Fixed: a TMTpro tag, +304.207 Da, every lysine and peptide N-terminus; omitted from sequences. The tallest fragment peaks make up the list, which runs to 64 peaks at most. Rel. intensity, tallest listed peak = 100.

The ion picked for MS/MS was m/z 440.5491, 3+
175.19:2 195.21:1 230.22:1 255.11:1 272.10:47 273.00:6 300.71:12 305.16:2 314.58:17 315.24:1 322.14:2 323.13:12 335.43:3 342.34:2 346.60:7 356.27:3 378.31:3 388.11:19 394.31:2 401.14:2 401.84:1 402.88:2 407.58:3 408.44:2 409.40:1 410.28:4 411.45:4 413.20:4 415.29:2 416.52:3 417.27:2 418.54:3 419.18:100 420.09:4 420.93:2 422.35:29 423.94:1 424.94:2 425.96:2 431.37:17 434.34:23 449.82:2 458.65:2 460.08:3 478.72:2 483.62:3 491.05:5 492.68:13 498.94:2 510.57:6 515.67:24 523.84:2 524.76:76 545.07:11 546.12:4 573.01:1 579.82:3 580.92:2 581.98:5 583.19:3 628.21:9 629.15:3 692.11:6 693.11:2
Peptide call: EGHM[Oxidation]GSEPR
Certainty: 99%
Modified residues: oxidation on M4
Chemical formula: C47[13C]7H87N15[15N]2O19S
Calculated monoisotopic mass: 1318.6260 Da
Error: -0.4 ppm
Bonds covered: 6 of 8
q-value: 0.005
Organism: Homo sapiens
Observed mass: 1318.625 Da
Peptide ends: one end was not made by the enzyme
Residues the ladder does not order: E1-G2, P8-R9
Peak annotations: 272.10 = y2; 314.58 = b3²⁺; 346.60 = y6²⁺; 388.11 = b4²⁺; 401.14 = y3; 416.52 = b5²⁺; 460.08 = b6²⁺; 491.05 = b2; 515.67 = b7-H2O²⁺; 524.76 = b7²⁺; 545.07 = y5; 546.12 = y5 13C; 628.21 = b3; 629.15 = b3 13C; 692.11 = y6; 693.11 = y6 13C

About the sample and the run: Sample source (organism): Homo sapiens. Sample conditions: strain: THP-1; material: cells, anti-FLAG immunoprecipitate; treatment: anti-FLAG pull-down; mixed bait: parental, FLAG-KANSL2, FLAG-KANSL3, FLAG-KAT8. The peptides come from proteins digested with trypsin. Spectra from Orbitrap Fusion Lumos, fragmentation method CID. Low-resolution MS/MS; allow 0.5 m/z on fragment masses.